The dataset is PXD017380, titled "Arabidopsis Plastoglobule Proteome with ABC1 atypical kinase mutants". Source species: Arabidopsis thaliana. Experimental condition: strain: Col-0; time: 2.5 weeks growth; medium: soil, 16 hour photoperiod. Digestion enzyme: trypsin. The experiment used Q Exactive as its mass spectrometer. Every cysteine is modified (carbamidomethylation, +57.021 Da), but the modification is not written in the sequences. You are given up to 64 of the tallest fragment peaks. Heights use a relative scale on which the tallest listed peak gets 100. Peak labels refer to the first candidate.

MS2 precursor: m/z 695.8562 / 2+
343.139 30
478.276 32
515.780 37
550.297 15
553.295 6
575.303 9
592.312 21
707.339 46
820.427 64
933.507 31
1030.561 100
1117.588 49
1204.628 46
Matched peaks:
| m/z | ion |
|---|---|
| 1030.56 | y9 |
| 820.43 | y7 |
| 1117.59 | y10 |
| 1204.63 | y11 |
| 707.34 | y6 |
| 515.78 | y9(2+) |
| 933.51 | y8 |
| 343.14 | b3-18 |
| 592.31 | y5 |
| 550.30 | y10-18(2+) |
First choice: WSSPLIDNPAYK, probability 99%
Modifications: none
Elemental formula: C65H95N15O19
Precursor mass error: +3.6 ppm
Matched intensity: 90%
Bonds covered: 7 of 11
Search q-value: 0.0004